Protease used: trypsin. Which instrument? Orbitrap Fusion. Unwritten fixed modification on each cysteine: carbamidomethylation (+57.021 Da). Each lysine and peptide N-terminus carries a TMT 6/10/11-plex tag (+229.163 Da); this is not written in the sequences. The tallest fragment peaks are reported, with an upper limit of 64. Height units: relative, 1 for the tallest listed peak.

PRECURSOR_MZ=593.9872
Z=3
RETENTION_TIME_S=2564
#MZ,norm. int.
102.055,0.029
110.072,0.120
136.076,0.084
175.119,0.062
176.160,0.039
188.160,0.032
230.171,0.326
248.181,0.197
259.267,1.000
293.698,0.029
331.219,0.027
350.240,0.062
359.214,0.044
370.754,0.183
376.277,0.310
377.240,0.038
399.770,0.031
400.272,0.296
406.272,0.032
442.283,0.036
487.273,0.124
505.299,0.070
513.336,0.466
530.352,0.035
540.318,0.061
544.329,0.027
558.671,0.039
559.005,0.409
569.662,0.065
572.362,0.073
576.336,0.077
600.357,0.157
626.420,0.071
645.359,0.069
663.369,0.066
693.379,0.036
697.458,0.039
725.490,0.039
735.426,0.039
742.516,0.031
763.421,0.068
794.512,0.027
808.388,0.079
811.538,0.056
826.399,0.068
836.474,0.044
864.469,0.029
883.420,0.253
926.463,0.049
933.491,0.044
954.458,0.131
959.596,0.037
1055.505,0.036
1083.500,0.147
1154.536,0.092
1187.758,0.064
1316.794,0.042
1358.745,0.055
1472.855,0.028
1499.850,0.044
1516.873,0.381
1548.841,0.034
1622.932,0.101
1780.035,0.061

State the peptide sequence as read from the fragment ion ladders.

For precursor m/z 593.9872 and charge 3+: neutral mass 1778.940 Da.

y series, read from the C-terminus, starting from water plus a proton (19.018):
y1 376.277: +357.259 = K(+229.16)
y2 513.336: +137.059 = H
y3 626.420: +113.084 = L/I
y4 697.458: +71.038 = A
Last y ion to MH+: 1082.49 = an unassigned stretch

b series | from N-terminus | start H+ (1.007):
b1 377.240: +376.233 = F with the terminal +229.16
b2 505.299: +128.059 = Q
b3 576.336: +71.037 = A
b4 663.369: +87.033 = S
b5 826.399: +163.030 = M(+31.99)
b6 883.420: +57.021 = G
b7 954.458: +71.038 = A
b8 1083.500: +129.042 = E
b9 1154.536: +71.036 = A
Step from the last b ion to MH+ less water: 607.40 = an unassigned stretch

Match: FQASM(diox)GAEAIHK, calculated mass 1778.939 Da. The mass differences alone cannot distinguish L from I.

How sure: highly likely, 90%
Ion assignments:
513.336: y2
230.171: tag ion
376.277: y1
883.420: b6
1083.500: b8
954.458: b7
110.072: imm(H)
1154.536: b9
808.388: b5-H2O
576.336: b3
626.420: y3
505.299: b2
645.359: b4-H2O
826.399: b5
663.369: b4
926.463: a7
697.458: y4
377.240: b1
1055.505: a8
102.055: imm(E)